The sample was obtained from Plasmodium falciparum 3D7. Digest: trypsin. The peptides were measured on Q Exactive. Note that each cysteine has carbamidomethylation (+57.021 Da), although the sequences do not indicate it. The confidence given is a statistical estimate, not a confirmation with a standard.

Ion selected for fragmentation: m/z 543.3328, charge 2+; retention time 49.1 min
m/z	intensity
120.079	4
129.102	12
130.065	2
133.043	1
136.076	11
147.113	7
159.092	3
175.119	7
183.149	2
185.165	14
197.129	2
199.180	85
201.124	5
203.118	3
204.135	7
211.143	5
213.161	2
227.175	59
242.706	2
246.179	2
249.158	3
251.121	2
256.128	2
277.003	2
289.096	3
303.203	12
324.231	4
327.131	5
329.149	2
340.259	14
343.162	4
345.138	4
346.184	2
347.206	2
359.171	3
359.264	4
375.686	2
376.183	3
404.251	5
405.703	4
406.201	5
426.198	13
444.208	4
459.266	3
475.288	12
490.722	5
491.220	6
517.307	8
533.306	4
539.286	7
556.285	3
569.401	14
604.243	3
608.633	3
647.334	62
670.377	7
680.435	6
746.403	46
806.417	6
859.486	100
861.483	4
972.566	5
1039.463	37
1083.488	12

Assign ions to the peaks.
y1 +K = 147.11, y2 +G = 204.14, y3 +V = 303.20, y4 +T = 404.25, y5 +A = 475.29, y7 +GD = 647.33, y8 +V = 746.40, y9 +L = 859.49, y10 +I = 972.57, b2 +II = 227.18, b3 +L = 340.26, y1-H2O = 129.10, a2 = 199.18, internal LV-CO = 185.17, internal TV = 201.12, internal LV = 213.16, internal VGDA = 343.16, internal GDAT = 345.14

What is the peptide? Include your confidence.
IILVGDATVGK
Match confidence: near certain, 99%